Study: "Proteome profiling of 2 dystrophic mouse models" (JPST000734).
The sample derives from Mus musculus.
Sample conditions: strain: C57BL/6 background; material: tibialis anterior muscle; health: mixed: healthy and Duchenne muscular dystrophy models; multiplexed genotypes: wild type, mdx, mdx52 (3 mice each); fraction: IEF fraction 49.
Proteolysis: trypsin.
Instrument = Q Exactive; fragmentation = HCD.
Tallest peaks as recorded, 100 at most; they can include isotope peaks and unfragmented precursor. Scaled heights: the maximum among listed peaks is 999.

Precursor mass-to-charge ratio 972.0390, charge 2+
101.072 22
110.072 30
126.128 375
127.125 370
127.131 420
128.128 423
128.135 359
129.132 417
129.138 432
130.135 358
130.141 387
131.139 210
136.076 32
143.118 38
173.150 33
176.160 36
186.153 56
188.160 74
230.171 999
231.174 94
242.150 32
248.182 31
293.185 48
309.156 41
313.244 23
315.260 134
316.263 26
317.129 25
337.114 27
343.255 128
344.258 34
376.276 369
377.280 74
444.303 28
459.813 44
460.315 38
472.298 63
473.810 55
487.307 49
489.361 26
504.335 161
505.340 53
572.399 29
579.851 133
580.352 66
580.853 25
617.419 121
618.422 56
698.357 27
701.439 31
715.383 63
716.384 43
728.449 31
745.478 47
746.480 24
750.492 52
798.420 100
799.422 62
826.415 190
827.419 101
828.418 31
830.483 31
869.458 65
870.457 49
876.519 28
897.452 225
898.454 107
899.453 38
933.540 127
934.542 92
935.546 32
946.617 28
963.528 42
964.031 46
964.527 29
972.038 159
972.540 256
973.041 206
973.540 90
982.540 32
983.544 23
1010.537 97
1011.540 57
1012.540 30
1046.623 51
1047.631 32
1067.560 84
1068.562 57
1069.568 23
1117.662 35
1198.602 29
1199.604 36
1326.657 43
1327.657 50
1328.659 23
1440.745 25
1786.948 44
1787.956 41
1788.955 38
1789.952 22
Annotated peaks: 376.276 y1 +K[+229.1629] | 504.335 y2 +Q | 617.419 y3 +I | 745.478 y4 +Q | 876.519 y5 +M | 343.255 b1 +[+229.1629]-L | 1067.560 b8 | 1198.602 b9 +M | 1326.657 b10 +Q | 487.307 y2-NH3 | 728.449 y4-NH3 | 1440.745 y10-H2O | 315.260 a1 | 963.528 precursor-NH3++ | 972.038 precursor++ | 101.072 imm(Q) | 110.072 imm(H) | 230.171 whole tag | 126.128 tag reporter | 127.125 tag reporter | 127.131 tag reporter | 128.128 tag reporter | 128.135 tag reporter | 129.132 tag reporter | 129.138 tag reporter | 130.135 tag reporter | 130.141 tag reporter | 131.139 tag reporter | 231.174 whole tag M+1 | 316.263 a1 M+1 | 344.258 b1 M+1 | 377.280 y1 M+1 | 505.340 y2 M+1 | 618.422 y3 M+1 | 746.480 y4 M+1 | 964.031 precursor-NH3++ M+1 | 964.527 precursor-NH3++ M+2 | 972.540 precursor++ M+1 | 973.041 precursor++ M+2 | 973.540 precursor++ M+3 | 1068.562 b8 M+1 | 1069.568 b8 M+2 | 1199.604 b9 M+1 | 1327.657 b10 M+1 | 1328.659 b10 M+2
Best hit: [+229.1629]-LAANSDH[+15.9949]LMQIQK[+229.1629]
Reliability: uncertain
Lower-ranked matches: [+229.1629]-LAANSDHLM[+15.9949]QIQK[+229.1629] (uncertain)
Localization is not certain.
Neutral mass: 1942.063 Da